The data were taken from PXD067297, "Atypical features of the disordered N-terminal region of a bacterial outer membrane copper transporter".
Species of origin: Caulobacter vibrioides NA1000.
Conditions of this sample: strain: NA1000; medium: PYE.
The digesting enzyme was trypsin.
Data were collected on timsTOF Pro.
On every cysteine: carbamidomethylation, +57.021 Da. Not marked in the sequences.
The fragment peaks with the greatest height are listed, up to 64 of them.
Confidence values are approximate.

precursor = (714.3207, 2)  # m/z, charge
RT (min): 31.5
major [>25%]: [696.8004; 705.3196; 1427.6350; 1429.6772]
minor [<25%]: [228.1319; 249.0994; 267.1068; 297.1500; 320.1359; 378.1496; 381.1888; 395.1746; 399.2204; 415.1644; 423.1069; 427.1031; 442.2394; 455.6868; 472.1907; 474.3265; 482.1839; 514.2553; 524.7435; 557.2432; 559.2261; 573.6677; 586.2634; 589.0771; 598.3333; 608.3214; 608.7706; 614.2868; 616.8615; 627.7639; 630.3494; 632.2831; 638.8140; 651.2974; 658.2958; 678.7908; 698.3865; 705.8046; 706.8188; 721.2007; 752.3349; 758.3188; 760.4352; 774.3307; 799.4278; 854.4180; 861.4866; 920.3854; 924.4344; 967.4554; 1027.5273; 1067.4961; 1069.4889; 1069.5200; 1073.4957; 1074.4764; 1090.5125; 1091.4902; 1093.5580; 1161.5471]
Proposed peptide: EHAGLFDVSHMGQ
Estimated probability: 0.99
PTMs: none
Chemical formula: C61H90N18O20S
Precursor mass error: -2.2 ppm
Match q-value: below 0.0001
Protein's organism: Caulobacter vibrioides
Observed mass: 1426.627 Da
Peptide ends: one end was not made by the enzyme
Peak labels: precursor+ 1427.6350 | precursor-H2O++ 705.3196 | b2+ 267.1068 | y8+ 920.3854 | precursor-NH3++ 705.8046 | b12-H2O++ 632.2831 | b4+ 395.1746 | y4+ 472.1907 | y5+ 559.2261 | y10+ 1090.5125 | b2-H2O+ 249.0994 | y11+ 1161.5471 | b3-H2O+ 320.1359 | y6+ 658.2958 | b7-H2O+ 752.3349